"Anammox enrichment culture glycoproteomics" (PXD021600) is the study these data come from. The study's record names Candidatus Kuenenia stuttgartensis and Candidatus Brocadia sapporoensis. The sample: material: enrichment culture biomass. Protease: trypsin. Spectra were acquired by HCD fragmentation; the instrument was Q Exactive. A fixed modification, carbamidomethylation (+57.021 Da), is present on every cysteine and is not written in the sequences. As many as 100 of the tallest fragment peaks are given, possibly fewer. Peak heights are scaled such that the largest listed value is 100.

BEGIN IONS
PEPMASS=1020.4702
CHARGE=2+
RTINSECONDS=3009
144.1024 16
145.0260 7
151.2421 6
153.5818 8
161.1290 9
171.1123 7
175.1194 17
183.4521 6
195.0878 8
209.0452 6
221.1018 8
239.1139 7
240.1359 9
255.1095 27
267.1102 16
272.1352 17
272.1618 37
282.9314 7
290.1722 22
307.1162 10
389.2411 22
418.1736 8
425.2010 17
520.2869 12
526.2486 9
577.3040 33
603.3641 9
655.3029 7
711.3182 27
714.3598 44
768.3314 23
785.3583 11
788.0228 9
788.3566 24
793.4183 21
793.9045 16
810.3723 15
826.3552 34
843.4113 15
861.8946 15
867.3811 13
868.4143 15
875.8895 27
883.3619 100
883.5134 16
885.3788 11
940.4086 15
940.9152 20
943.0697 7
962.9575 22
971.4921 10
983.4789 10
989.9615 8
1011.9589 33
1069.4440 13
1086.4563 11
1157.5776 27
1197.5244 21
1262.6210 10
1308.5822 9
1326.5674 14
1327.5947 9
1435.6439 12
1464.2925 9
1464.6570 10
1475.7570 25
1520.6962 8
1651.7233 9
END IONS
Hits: unidentified
Neutral mass: 2038.926 Da